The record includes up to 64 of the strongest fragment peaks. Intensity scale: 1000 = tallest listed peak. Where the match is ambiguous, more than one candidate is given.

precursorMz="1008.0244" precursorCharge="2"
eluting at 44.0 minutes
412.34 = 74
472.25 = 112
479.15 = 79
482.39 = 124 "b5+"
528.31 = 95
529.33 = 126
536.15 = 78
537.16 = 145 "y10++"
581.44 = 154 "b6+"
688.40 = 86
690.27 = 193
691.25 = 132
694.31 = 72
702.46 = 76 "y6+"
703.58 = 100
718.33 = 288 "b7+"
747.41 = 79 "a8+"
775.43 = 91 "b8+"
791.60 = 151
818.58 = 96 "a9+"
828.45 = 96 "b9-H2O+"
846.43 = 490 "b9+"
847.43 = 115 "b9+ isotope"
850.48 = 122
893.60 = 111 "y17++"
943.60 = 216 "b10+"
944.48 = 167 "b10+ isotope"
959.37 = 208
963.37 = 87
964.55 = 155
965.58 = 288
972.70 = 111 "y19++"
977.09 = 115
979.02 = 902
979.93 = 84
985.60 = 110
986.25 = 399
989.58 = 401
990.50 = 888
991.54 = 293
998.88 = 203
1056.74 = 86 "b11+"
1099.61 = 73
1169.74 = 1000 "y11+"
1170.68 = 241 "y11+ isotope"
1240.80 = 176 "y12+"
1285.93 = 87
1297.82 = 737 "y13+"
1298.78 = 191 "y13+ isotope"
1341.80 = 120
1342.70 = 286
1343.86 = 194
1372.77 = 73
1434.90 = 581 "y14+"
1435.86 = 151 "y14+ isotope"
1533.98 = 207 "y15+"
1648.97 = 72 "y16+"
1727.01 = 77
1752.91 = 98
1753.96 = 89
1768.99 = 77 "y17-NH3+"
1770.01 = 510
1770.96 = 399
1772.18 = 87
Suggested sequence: AGTHDVHGAPLGAEEIALTR [0.99]
Mods: none
Precursor error: +5.5 ppm
Matched intensity: 43%
Source protein: Transketolase (BAE27_14770, A0A1E7YWH2)
Location: 256-275
Measured neutral mass: 2014.034 Da

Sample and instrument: Sample source (organism): Acidithiobacillus caldus. Protease for the digest: trypsin. Precursors were fragmented using CID; instrument: LTQ Orbitrap Elite. Low-resolution MS/MS; allow 0.5 m/z on fragment masses.